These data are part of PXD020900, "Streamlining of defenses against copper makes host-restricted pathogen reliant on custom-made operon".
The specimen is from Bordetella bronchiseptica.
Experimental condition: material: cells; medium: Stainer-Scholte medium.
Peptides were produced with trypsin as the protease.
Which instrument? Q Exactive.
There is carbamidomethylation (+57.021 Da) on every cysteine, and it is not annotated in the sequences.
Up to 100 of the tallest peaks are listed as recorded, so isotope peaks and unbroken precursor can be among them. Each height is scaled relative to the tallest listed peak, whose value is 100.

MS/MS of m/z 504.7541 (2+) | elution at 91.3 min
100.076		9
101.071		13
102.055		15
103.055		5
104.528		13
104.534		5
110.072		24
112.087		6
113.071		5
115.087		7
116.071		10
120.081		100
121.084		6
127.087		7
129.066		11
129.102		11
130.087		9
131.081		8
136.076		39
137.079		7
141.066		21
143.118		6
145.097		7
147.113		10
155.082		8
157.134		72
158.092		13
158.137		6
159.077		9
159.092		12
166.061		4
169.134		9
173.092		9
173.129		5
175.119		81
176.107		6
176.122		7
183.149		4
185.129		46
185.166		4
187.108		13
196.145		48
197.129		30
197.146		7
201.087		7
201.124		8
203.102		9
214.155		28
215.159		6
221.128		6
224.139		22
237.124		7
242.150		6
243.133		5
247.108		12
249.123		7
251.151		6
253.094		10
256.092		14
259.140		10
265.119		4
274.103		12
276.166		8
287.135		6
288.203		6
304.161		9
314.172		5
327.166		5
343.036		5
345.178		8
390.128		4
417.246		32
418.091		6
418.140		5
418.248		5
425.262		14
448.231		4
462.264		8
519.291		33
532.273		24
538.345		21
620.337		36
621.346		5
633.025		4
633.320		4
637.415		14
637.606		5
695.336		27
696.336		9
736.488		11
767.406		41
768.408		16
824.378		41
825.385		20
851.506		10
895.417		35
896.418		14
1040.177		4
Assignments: y1 at 175.119, y2 at 304.161, y3 at 417.246, y4 at 532.273, y5 at 695.336, y6 at 824.378, y7 at 895.417, b2 at 185.129, b3 at 314.172, y1-NH3 at 158.092, y2-NH3 at 287.135, a2 at 157.134, imm E at 102.055, imm R-NH3 at 112.087, imm Y at 136.076, imm Y isotope at 137.079, a2 isotope at 158.137, y1 isotope at 176.122, y3 isotope at 418.248, y5 isotope at 696.336, y6 isotope at 825.385, y7 isotope at 896.418
Peptide call: LAEYDLER (very strong, 99%)
Modified residues: none
Theoretical neutral mass: 1007.4924 Da
Explained intensity: 36%
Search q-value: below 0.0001
Source protein: Ribonucleoside-diphosphate reductase (L490_4198, A0ABR4RHX3)
Position in protein: 275-282
Protein's organism: Bordetella bronchiseptica
Order not fixed by the main ion series: none